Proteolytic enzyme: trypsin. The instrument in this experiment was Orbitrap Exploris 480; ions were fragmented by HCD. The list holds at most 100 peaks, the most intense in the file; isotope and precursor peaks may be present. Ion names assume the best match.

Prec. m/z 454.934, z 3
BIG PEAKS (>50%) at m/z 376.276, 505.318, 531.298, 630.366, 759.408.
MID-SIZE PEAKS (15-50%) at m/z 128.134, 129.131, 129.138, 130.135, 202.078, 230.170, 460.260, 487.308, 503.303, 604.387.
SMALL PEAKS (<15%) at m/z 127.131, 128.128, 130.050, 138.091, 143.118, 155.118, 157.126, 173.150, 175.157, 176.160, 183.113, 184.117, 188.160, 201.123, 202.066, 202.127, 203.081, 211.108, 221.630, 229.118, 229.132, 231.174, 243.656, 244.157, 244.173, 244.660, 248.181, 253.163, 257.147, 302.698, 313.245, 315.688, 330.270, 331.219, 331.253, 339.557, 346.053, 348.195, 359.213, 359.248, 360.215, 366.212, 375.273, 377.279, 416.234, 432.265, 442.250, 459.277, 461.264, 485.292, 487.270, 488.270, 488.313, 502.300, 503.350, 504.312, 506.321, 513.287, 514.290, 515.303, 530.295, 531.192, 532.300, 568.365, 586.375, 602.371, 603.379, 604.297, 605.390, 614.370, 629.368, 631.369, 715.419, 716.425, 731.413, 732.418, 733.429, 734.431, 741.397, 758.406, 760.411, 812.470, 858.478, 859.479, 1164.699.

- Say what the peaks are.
  * 376.276 = y1
* 505.318 = y2
* 253.163 = y2^2+
* 604.387 = y3
* 302.698 = y3^2+
* 733.429 = y4
* 359.213 = b1
* 460.260 = b2
* 531.298 = b3
* 630.366 = b4
* 759.408 = b5
* 858.478 = b6
* 359.248 = y1-17
* 487.308 = y2-18
* 244.157 = y2-18^2+
* 586.375 = y3-18
* 715.419 = y4-18
* 442.250 = b2-18
* 513.287 = b3-18
* 741.397 = b5-18
* 331.219 = a1
* 432.265 = a2
* 503.303 = a3
* 602.371 = a4
* 731.413 = a5
* 201.123 = int(VE-28)
* 211.108 = int(VE-18)
* 229.118 = int(VE)
* 230.170 = whole tag
* 127.131 = reporter
* 128.128 = reporter
* 128.134 = reporter
* 129.131 = reporter
* 129.138 = reporter
* 130.135 = reporter
* 202.127 = int(VE-28) M+1
* 231.174 = whole tag M+1
* 244.660 = y2-18^2+ M+1
* 360.215 = b1 M+1
* 377.279 = y1 M+1
* 461.264 = b2 M+1
* 488.313 = y2-18 M+1
* 506.321 = y2 M+1
* 514.290 = b3-18 M+1
* 532.300 = b3 M+1
* 603.379 = a4 M+1
* 605.390 = y3 M+1
* 631.369 = b4 M+1
* 716.425 = y4-18 M+1
* 732.418 = a5 M+1
* 734.431 = y4 M+1
* 760.411 = b5 M+1
* 859.479 = b6 M+1

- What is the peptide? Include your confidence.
  (tmt)-Q(deam)TAVEVEK(tmt) (confident)

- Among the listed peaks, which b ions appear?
  b1, b2, b3, b4, b5 and b6.